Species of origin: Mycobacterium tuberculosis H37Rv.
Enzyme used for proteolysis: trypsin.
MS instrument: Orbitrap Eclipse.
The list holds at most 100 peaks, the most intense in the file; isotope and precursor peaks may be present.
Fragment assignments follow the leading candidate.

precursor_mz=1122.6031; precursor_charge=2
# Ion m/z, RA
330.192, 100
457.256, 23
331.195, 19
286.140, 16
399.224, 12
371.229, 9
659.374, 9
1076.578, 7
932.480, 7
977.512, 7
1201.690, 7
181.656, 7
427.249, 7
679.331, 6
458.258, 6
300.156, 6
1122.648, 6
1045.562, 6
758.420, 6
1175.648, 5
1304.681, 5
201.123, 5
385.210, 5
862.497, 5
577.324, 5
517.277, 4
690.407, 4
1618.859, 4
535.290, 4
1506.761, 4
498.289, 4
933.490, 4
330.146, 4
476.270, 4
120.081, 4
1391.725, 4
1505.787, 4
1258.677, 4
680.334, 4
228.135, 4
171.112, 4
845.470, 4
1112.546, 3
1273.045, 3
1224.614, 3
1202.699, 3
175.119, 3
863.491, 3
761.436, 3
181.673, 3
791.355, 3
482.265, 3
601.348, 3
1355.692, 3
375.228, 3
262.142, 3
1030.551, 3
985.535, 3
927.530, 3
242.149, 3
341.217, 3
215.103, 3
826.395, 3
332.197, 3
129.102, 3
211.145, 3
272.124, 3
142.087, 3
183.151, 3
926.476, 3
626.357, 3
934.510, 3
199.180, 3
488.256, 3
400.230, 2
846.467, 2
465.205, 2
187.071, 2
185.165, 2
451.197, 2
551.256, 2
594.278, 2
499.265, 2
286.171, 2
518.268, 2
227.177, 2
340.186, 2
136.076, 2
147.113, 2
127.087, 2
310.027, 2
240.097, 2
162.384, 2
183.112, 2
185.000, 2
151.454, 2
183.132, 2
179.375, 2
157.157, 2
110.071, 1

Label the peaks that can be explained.
147.11 is y1; 262.14 is y2; 375.23 is y3; 476.27 is y4; 577.32 is y5; 690.41 is y6; 761.44 is y7; 862.50 is y8; 977.51 is y9; 1076.58 is y10; 1175.65 is y11; 1304.68 is y12; 1391.73 is y13; 1505.79 is y14; 1618.86 is y15; 171.11 is b2; 286.14 is b3; 399.22 is b4; 498.29 is b5; 626.36 is b6; 129.10 is y1-H2O; 458.26 is y4-H2O; 845.47 is y8-NH3; 371.23 is a4; 300.16 is int ADL; 341.22 is int LVQ; 400.23 is b4 13C; 846.47 is y8-NH3 13C

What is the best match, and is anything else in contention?
VADLVQLNSEVVDTALTTIDK
How sure: secure, 99%

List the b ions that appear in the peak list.
b2, b3, b4, b5 and b6.

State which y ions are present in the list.
y1, y2, y3, y4, y5, y6, y7, y8, y9, y10, y11, y12, y13, y14 and y15.